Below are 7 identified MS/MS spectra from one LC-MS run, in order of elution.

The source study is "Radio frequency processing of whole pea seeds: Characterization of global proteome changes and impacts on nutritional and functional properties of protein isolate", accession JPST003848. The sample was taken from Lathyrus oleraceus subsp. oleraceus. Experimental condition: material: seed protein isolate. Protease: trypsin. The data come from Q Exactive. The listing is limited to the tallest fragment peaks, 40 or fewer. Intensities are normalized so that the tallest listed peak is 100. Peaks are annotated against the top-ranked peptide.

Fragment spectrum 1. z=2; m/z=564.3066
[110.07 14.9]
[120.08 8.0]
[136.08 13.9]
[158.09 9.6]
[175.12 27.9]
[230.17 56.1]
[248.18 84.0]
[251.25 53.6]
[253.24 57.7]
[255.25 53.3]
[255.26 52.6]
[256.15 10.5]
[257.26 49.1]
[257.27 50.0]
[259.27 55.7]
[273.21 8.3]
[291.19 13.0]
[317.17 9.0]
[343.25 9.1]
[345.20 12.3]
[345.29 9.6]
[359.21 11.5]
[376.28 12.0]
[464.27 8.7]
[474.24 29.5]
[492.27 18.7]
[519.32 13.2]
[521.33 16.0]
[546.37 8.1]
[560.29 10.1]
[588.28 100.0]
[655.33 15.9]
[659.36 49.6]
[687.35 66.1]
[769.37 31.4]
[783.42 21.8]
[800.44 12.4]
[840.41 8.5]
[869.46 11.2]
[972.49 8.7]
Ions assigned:
immonium F	120.08
immonium Y	136.08
y1-NH3	158.09
y1	175.12
intact tag	230.17
b1	345.20
a2	464.27
b2	492.27
b3	655.33
b4	769.37
y6	783.42
b5	840.41
Ranked matches:
1. (+229.16)-DFYNALR (prob. 99%)
PTMs: a TMT 6/10/11-plex tag on the N-terminus
Formula: C49[13C]4H79N12[15N]O14
Precursor mass error: +1.1 ppm
Bonds covered: 6 of 6
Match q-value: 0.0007

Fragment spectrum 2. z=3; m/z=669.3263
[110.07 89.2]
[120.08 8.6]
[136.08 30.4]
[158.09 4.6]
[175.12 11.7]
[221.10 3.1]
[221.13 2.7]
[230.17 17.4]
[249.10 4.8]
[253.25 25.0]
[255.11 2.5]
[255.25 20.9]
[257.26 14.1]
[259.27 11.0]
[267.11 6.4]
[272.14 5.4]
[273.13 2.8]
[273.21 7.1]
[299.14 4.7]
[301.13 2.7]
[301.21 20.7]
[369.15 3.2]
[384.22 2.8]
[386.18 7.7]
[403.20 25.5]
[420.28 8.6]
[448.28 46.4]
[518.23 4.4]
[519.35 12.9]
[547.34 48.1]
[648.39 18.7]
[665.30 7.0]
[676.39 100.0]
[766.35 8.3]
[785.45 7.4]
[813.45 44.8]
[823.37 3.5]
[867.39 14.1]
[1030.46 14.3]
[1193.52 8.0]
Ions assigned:
immonium H	110.07
immonium F	120.08
immonium Y	136.08
y1-NH3	158.09
y1	175.12
intact tag	230.17
int. EH-H2O	249.10
int. EH	267.11
y2-NH3	272.14
int. HY-CO	273.13
a1	273.21
int. HY	301.13
b1	301.21
y3-NH3	386.18
y3	403.20
a2	420.28
b2	448.28
y4	518.23
a3	519.35
b3	547.34
a4	648.39
y5	665.30
b4	676.39
y6	766.35
a5	785.45
b5	813.45
y7	867.39
y8	1030.46
y9	1193.52
Ranked matches:
1. (+229.16)-AFVEHYYTTFDNNR (prob. 99%)
PTMs: a TMT 6/10/11-plex tag on the N-terminus
Formula: C89[13C]4H129N22[15N]O27
Precursor mass error: +1.9 ppm
Bonds covered: 12 of 13
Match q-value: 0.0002
Protein: Nuclear transport factor 2A (KIW84_071952, A0A9D4VLY8)
Position in protein: 9-22

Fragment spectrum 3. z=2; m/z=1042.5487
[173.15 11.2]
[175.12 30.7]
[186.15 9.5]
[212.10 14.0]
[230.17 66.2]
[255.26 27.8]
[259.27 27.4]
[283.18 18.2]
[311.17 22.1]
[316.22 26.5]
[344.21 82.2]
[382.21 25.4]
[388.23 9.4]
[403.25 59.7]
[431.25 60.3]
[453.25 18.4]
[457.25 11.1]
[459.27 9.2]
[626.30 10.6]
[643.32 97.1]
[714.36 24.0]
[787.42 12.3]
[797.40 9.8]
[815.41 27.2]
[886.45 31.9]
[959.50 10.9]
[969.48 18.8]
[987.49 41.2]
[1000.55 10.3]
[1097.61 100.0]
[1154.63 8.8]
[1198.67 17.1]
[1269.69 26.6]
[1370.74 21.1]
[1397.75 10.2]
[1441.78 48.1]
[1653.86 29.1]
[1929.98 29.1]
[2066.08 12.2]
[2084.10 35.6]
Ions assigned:
y1	175.12
int. PGG	212.10
intact tag	230.17
int. PGGV	311.17
a1	316.22
b1	344.21
int. PGGVA	382.21
y4	388.23
a2	403.25
b2	431.25
int. PGGVAA	453.25
y5	459.27
b4-NH3	626.30
b4	643.32
b5	714.36
a6	787.42
b6-H2O	797.40
b6	815.41
b7	886.45
a8	959.50
b8-H2O	969.48
b8	987.49
y12	1000.55
y13	1097.61
y15	1269.69
y16	1370.74
y17	1441.78
y19	1653.86
precursor	2084.10
Ranked matches:
1. (+229.16)-NSPDATATPGGVAASVAAAAR (prob. 99%)
PTMs: a TMT 6/10/11-plex tag on the N-terminus
Formula: C84[13C]4H147N26[15N]O31
Precursor mass error: -1.6 ppm
Bonds covered: 11 of 20
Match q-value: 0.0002
Protein: SMP domain-containing protein (KIW84_065611, A0A9D4WDI4)
Position in protein: 230-250

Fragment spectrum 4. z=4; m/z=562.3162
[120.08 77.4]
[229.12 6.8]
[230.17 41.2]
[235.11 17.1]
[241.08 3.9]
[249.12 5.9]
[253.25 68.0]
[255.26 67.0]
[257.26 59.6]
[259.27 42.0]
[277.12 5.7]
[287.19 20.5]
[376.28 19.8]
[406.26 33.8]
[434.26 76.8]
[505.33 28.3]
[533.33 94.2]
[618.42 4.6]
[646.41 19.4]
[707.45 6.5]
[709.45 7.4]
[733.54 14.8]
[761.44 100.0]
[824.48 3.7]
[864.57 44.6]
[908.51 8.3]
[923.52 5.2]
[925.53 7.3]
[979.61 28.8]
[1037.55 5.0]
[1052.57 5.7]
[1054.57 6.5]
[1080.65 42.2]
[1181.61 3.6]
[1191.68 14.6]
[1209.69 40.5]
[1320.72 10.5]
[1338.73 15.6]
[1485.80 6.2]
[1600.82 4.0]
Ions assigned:
immonium F	120.08
int. ID	229.12
intact tag	230.17
int. FE-CO	249.12
int. FE	277.12
b1	287.19
y1	376.28
a2	406.26
b2	434.26
a3	505.33
b3	533.33
a4	618.42
b4	646.41
y2	733.54
b5	761.44
y3	864.57
b6	908.51
y4	979.61
b7	1037.55
y5	1080.65
y6-H2O	1191.68
y6	1209.69
y7-H2O	1320.72
y7	1338.73
y8	1485.80
y9	1600.82
Ranked matches:
1. (+229.16)-GFVIDFEETDMK(+229.16)K(+229.16) (prob. 99%)
PTMs: a TMT 6/10/11-plex tag on the N-terminus, a TMT 6/10/11-plex tag on K12 and a TMT 6/10/11-plex tag on K13
Formula: C94[13C]12H167N18[15N]3O29S
Precursor mass error: +3.7 ppm
Bonds covered: 12 of 12
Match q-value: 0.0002
Protein: Oil body-associated protein 2A (KIW84_015179, A0A9D5BQ22)
Position in protein: 229-241

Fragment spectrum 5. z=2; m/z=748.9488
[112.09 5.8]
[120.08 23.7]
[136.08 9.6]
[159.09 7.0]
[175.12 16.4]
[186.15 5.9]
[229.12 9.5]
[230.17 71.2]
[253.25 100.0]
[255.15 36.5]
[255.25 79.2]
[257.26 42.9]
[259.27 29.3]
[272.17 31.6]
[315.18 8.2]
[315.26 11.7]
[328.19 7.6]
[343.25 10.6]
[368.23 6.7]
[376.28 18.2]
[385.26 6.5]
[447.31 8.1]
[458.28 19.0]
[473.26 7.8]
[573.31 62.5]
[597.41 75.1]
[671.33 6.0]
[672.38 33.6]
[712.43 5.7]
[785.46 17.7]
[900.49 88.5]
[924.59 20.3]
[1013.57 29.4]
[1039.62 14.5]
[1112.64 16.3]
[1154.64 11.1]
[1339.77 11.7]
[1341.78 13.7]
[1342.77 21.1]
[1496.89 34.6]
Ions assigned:
immonium R-NH3	112.09
y1	175.12
int. ID	229.12
intact tag	230.17
y2-NH3	255.15
y2	272.17
a1	315.26
int. DVI	328.19
b1	343.25
y3-NH3	368.23
y3	385.26
b2	458.28
b3	573.31
y5	597.41
b4	672.38
y6	712.43
b5	785.46
b6	900.49
y8	924.59
b7	1013.57
y9	1039.62
b8	1112.64
y10	1154.64
precursor	1496.89
Ranked matches:
1. (+229.16)-LDDVIDLVIPR (prob. 99%)
PTMs: a TMT 6/10/11-plex tag on the N-terminus
Formula: C65[13C]4H118N15[15N]O20
Precursor mass error: +1.2 ppm
Bonds covered: 10 of 10
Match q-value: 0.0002

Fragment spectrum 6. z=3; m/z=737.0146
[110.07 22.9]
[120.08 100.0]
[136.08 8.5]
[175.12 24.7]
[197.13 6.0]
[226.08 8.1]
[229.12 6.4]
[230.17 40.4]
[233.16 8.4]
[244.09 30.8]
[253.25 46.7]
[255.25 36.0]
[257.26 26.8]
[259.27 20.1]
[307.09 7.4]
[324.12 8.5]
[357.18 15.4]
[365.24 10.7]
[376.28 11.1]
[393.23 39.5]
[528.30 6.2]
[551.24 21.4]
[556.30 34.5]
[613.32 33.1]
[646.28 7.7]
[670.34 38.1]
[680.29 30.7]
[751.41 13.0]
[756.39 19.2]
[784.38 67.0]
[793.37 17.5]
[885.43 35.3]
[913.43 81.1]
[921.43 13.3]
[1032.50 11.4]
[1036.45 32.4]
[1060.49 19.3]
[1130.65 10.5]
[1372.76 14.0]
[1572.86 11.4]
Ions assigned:
immonium F	120.08
immonium Y	136.08
y1	175.12
int. NE-H2O	226.08
int. ID	229.12
intact tag	230.17
int. NE	244.09
y2-NH3	307.09
y2	324.12
int. IDQ	357.18
a1	365.24
b1	393.23
a2	528.30
y4	551.24
b2	556.30
b3	613.32
b4	670.34
y5	680.29
a5	756.39
b5	784.38
y6	793.37
a6	885.43
b6	913.43
y7	921.43
a7	1032.50
y8	1036.45
b7	1060.49
Ranked matches:
1. [+229.1629]-YYGGNEFIDQIENLC[+45.9877]R (prob. 90%)
Protein: Serine hydroxymethyltransferase (KIW84_052968, A0A9D4WP21)
Position in protein: 68-83

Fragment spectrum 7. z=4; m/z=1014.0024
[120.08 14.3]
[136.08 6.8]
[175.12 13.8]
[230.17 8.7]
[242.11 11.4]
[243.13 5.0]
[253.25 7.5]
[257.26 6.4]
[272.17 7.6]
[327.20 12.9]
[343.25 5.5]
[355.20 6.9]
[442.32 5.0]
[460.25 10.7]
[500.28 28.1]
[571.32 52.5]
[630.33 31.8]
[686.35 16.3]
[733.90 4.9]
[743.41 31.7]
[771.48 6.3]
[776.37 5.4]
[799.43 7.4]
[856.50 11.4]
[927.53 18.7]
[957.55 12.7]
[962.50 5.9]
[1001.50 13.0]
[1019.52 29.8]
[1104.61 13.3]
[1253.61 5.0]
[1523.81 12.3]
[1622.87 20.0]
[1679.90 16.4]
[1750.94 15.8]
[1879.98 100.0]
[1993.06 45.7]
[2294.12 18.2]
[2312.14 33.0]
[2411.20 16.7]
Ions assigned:
immonium F	120.08
immonium Y	136.08
y1	175.12
intact tag	230.17
int. EI	243.13
b1	343.25
b2	442.32
y4	500.28
y5	571.32
y6	686.35
b11++	733.90
b5	771.48
y7	799.43
b7	957.55
y8	962.50
y9-H2O	1001.50
y9	1019.52
b8	1104.61
y11	1253.61
b12	1523.81
b13	1622.87
b14	1679.90
b15	1750.94
b16	1879.98
b17	1993.06
b20-H2O	2312.14
b21-H2O	2411.20
Ranked matches:
1. [+229.1629]-LVTVEEGFPQHGVGAEIC[+45.9877]TSVIEESFGYLDAPVER (prob. 90%)
Protein: Pyruvate dehydrogenase E1 component subunit beta (KIW84_035897, A0A9D5B6B2)
Position in protein: 283-317